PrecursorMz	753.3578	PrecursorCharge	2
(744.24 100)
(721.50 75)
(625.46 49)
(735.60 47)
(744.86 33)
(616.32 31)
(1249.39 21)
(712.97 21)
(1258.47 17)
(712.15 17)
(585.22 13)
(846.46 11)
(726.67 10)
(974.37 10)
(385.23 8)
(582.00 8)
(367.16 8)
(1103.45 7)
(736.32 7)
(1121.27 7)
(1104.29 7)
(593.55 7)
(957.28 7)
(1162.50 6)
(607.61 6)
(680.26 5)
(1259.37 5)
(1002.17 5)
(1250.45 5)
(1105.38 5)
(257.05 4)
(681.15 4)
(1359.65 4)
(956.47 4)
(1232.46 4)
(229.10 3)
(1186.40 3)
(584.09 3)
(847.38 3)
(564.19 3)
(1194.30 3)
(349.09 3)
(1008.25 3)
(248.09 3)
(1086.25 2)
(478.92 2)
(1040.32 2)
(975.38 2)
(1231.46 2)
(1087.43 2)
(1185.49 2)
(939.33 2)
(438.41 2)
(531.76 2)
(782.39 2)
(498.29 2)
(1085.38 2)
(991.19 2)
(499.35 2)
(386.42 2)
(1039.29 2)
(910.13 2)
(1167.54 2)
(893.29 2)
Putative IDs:
1. LE[Methyl]SGMQNM[Oxidation]SIHTK, probability 0.90
Mods: methylation on E2 and oxidation on M8
Elemental formula: C61H104N18O22S2
Monoisotopic mass: 1504.7014 Da
Error: -0.2 ppm
Matched intensity: 54%
Bonds covered: 9 of 12
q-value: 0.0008
Species: Homo sapiens
Neutral mass: 1504.701 Da
Fragment ions:
a2	229.10
y2	248.09
b2	257.05
y3-H2O	367.16
y3	385.23
y3 13C	386.42
y4	498.29
y10++	582.00
y5	585.22
y11-H2O++	616.32
y11++	625.46
p-H2O++	744.24
y7	846.46
y7 13C	847.38
y8-H2O	956.47
y8-NH3	957.28
y8	974.37
y8 13C	975.38
b9	1008.25
b10-H2O	1103.45
b10	1121.27
y10	1162.50
y11-H2O	1231.46
y11-NH3	1232.46
y11	1249.39
y11 13C	1250.45
b11	1258.47
b11 13C	1259.37
b12	1359.65

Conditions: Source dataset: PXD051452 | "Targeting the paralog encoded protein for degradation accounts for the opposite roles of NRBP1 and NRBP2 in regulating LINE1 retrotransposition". Taxonomy: Homo sapiens. Recorded for this sample: strain: MCF-7; material: cells; extract: immunoprecipitate, in-gel trypsin digest. The proteins had been digested by trypsin. The fragment scans are low resolution (about ±0.5 m/z).